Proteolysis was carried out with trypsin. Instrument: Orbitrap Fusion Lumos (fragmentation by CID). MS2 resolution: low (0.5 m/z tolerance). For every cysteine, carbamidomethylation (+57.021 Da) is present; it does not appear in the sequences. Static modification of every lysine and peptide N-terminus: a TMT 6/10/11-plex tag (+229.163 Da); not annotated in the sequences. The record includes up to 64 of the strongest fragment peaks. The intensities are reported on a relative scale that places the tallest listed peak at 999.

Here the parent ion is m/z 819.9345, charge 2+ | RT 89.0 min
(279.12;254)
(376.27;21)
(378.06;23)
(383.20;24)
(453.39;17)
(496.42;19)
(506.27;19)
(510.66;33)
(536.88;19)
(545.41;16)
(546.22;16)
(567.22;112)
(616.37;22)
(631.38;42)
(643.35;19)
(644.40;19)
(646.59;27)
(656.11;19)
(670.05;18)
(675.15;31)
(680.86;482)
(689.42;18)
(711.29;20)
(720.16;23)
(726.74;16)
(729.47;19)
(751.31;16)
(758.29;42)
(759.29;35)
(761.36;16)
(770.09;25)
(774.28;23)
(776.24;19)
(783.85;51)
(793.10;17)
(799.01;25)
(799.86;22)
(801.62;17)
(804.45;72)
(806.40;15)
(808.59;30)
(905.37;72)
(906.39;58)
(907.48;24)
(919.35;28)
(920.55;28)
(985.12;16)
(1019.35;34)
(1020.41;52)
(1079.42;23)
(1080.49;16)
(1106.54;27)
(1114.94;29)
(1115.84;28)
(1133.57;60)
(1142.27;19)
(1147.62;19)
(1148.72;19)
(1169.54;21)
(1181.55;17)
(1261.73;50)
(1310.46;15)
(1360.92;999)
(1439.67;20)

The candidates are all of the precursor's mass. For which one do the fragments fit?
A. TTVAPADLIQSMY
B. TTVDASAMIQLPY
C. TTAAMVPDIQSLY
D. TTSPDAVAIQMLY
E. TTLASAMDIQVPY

E
b and y ions matched: 1 for A, 4 for B, 2 for C, 1 for D and 11 for E.

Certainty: 0.99
What each peak is:
279.12,y2
378.06,y3
616.37,b4
774.28,b6
905.37,b7
919.35,y8-17
1020.41,b8
1133.57,b9
1261.73,b10
1360.92,b11